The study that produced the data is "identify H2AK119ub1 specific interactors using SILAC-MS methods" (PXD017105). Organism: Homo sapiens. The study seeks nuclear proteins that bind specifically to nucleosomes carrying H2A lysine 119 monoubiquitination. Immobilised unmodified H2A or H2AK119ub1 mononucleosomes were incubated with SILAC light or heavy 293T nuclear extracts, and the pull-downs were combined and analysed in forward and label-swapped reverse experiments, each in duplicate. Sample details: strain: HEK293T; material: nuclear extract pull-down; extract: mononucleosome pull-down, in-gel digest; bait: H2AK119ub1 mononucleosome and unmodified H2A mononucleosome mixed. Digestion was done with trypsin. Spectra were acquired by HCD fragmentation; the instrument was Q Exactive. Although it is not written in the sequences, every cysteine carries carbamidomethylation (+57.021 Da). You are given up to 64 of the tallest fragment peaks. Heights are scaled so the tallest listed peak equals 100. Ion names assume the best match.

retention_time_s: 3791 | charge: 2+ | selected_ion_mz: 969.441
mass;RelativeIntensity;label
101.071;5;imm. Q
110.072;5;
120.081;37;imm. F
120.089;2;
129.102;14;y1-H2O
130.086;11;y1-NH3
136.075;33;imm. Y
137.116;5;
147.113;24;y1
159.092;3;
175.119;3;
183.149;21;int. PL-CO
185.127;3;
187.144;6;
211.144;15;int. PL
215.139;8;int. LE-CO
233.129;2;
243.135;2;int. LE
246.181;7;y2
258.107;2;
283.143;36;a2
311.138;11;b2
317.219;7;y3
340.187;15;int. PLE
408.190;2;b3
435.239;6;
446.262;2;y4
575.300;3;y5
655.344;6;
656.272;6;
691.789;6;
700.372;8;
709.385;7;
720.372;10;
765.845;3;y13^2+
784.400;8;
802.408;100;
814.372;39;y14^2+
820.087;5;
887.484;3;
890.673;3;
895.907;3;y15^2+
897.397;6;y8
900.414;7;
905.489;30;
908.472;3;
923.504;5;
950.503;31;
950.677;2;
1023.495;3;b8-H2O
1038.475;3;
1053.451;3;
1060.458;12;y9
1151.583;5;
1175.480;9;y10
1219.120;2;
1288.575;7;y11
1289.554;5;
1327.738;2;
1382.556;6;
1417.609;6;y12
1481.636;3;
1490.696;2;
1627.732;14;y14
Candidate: FYPLEIDYGQDEEAVK with a sodium ion in place of a proton (+21.982 Da) (unlocalised) (prob. 90%)
Species: Homo sapiens